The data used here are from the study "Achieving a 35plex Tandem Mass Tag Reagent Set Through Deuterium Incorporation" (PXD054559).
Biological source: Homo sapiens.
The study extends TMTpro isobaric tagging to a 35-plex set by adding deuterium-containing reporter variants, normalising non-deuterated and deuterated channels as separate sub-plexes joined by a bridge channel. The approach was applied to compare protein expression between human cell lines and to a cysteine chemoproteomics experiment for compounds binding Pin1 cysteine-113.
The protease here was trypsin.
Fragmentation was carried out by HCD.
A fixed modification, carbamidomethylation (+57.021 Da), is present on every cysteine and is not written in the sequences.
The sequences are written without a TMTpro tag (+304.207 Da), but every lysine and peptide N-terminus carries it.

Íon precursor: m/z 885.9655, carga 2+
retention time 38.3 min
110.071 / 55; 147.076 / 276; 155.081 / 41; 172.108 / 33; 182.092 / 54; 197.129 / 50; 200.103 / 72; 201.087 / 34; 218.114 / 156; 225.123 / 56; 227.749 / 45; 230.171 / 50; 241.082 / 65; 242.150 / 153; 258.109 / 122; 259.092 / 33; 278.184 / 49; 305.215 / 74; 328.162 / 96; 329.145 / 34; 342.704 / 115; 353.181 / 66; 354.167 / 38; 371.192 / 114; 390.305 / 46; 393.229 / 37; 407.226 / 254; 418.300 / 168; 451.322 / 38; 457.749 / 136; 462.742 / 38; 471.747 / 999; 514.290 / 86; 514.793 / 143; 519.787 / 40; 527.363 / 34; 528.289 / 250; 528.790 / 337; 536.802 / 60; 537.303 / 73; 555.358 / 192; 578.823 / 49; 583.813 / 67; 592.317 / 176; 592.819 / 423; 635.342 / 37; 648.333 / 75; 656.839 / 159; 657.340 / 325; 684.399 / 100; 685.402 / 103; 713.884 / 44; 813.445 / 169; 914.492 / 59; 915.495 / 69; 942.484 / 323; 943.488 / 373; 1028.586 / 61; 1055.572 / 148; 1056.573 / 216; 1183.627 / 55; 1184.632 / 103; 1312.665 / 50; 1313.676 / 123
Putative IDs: {"LHEEEIQELQAQ": "99%"}
Modifications: only the fixed ones | Elemental formula: C70[13C]7H124N18[15N]2O27 | Organism: Homo sapiens | Neutral mass: 1769.916 Da
Marked peaks: 943.488 [b5+i]; 942.484 [b5]; 147.076 [y1]; 528.289 [b6²⁺]; 555.358 [b2]; 592.317 [b7²⁺]; 813.445 [b4]; 418.300 [b1]; 656.839 [b8²⁺]; 218.114 [y2]; 1055.572 [b6]; 371.192 [int(EIQ)]; 684.399 [b3]; 328.162 [y3-H2O]; 305.215 [tag ion]; 200.103 [y2-H2O]; 915.495 [a5+i]; 353.181 [int(EIQ-H2O)]; 914.492 [a5]; 110.071 [imm(H)]; 1183.627 [b7]; 1312.665 [b8]; 390.305 [a1]; 201.087 [y2-NH3]; 329.145 [y3-NH3]; 527.363 [a2]